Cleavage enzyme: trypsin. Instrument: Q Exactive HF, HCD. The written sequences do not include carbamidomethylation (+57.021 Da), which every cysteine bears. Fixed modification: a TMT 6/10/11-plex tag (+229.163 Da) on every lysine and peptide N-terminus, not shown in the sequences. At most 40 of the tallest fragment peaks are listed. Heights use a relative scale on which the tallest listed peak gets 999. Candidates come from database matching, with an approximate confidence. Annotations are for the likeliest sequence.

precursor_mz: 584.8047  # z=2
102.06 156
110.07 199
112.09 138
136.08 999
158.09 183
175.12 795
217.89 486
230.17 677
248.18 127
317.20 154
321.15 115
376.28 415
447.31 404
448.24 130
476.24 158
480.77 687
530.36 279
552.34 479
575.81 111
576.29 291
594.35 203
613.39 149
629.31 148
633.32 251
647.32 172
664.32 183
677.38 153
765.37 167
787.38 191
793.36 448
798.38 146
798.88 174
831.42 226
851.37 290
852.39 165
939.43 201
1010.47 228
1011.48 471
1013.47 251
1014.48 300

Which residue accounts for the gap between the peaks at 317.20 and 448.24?
A gap of 131.04 fits methionine (M), residue mass 131.04.

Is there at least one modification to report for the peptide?
No modification to report.

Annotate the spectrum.
y1+ +R = 175.12, y7+ = 852.39, b1+ +S = 317.20, b2+ +M = 448.24, b3+ +Q = 576.29, b4+ +G = 633.32, b6+ +PT = 831.42, y1-NH3+ = 158.09, y2-NH3+ = 321.15, parent-H2O++ = 575.81, immonium R-NH3 = 112.09, immonium Y = 136.08, intact tag = 230.17

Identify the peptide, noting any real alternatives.
SMQGPTYR, probability 0.99

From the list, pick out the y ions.
y1 and y7.

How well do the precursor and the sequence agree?
+3.3 ppm, based on a calculated m/z of 584.8027.

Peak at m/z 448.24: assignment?
The peak at m/z 448.24 comes from b2+, that is, the first 2 residues (SM), charge 1+.

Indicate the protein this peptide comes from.
PML nuclear body scaffold (Pml, F1M589), residues 512 to 519; the same sequence is also encoded elsewhere (other genes: 1).